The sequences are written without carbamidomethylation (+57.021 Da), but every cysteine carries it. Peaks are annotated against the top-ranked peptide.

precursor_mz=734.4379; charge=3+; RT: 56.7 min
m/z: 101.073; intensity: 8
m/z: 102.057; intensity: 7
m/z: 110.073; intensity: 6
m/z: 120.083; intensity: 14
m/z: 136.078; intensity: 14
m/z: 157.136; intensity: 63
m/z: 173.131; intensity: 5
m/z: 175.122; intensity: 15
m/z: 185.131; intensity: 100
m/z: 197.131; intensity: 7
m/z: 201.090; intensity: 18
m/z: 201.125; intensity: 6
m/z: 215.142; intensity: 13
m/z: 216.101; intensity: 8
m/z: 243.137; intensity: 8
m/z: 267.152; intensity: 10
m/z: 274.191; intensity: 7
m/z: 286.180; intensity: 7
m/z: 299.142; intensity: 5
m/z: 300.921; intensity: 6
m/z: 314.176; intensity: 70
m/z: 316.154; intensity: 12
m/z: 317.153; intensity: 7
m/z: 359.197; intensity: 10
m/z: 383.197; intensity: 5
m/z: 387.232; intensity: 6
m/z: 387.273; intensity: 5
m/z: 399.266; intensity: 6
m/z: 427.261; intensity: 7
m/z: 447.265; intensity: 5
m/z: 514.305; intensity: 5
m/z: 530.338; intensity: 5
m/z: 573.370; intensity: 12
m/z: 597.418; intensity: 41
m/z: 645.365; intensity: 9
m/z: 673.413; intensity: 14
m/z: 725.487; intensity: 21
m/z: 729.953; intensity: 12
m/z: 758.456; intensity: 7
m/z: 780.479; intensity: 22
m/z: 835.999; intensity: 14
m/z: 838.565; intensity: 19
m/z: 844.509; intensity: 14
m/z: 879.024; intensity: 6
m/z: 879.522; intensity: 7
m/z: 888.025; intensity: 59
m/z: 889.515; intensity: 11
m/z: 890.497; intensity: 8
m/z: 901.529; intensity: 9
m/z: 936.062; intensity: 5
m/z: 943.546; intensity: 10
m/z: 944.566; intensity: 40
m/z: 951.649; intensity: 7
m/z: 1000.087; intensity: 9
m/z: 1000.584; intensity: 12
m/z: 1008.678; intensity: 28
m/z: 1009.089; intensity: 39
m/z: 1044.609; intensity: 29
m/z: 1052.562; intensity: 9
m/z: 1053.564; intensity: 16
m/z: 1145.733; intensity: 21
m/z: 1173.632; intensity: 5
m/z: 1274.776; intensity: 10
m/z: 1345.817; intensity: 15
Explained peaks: 175.122 y1 +R, 274.191 y2 +V, 387.273 y3 +I, 597.418 y5 +PI, 838.565 y7 +IQ, 951.649 y8 +L, 1008.678 y9 +G, 1145.733 y10 +H, 573.370 y10^2, 1274.776 y11 +E, 1345.817 y12 +A, 673.413 y12^2, 729.953 y13^2 +I, 780.479 y14^2 +T, 844.509 y15^2 +Q, 888.025 y16^2 +S, 944.566 y17^2 +L, 1009.089 y18^2 +E, 1044.609 y19^2 +A, 185.131 b2 +IA, 314.176 b3 +E, 427.261 b4 +L, 835.999 y15-NH3^2, 879.024 y16-H2O^2, 936.062 y17-NH3^2, 1000.087 y18-H2O^2, 1000.584 y18-NH3^2, 157.136 a2, 286.180 a3, 399.266 a4, 173.131 int LS-CO, 197.131 int TI-H2O, 201.090 int AE, 201.125 int LS, 215.142 int TI, 216.101 int SQ, 243.137 int EL, 299.142 int SQT-H2O, 317.153 int SQT, 101.073 immonium Q, 102.057 immonium E, 110.073 immonium H, 879.522 y16-H2O^2 isotope
Plausible peptides: {"IAELSQTIAEHGLIQPIIVR": "99%"}
Error: +15.4 ppm
Share of listed intensity explained: 81%
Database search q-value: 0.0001
Protein: DNA-binding protein Spo0J-like (noc, A0A1D2JYU8)
Protein positions: 55-74
Protein's organism: Brochothrix thermosphacta
Observed mass: 2200.292 Da
Residues whose order the peaks leave open: I14-Q15, P16-I17

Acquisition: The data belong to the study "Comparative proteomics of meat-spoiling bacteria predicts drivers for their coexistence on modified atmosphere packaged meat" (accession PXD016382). Experimental condition: material: bacterial cells; medium: meat simulation medium; time: exponential growth phase. Digestion: trypsin. Fragmentation by HCD; spectra measured on Q Exactive HF-X.